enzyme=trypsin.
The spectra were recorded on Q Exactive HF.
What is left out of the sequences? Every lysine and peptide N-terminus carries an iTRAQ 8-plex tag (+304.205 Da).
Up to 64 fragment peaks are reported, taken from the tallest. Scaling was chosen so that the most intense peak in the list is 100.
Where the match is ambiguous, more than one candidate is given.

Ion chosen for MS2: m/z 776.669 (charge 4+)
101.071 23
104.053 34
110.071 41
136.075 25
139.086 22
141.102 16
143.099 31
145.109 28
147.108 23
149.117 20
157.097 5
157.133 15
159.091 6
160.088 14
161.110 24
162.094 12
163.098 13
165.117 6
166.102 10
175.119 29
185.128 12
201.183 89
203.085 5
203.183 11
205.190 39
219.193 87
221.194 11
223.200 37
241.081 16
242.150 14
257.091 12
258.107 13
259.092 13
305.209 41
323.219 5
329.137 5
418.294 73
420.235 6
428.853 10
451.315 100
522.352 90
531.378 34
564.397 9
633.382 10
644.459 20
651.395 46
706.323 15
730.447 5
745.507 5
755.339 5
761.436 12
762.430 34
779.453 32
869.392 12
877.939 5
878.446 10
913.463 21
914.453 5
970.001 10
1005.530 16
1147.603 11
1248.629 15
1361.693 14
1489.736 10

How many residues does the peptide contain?
Length: 23 residues.

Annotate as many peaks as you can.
{"y1 +K": 451.32, "y2 +A": 522.35, "y3 +E": 651.40, "y4 +Q": 779.45, "b1 +I": 418.29, "b2 +I": 531.38, "b3 +I": 644.46, "b4 +T": 745.51, "b8": 1147.60, "b10 +VD": 1361.69, "b13^2 +QHQ": 877.94, "b14^2 +A": 913.46, "b15^2 +L": 970.00, "b16^2 +A": 1005.53, "y3-H2O": 633.38, "y4-H2O": 761.44, "y4-NH3": 762.43, "int AL-CO": 157.13, "int AL": 185.13, "int AM": 203.09, "int IQ": 242.15, "int QE": 258.11, "immonium Q": 101.07, "immonium M": 104.05, "immonium H": 110.07, "intact tag": 305.21, "b13^2 isotope": 878.45}

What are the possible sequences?
1. IIITGDDDVDQHQALAMAIQEAK, 99%

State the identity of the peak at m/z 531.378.
That's b2 at m/z 531.378, in other words the first 2 residues (II), charge 1+.

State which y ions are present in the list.
y1, y2, y3 and y4.

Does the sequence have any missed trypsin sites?
Zero.

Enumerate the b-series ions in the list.
b1, b2, b3, b4, b8, b10, b13, b14, b15 and b16.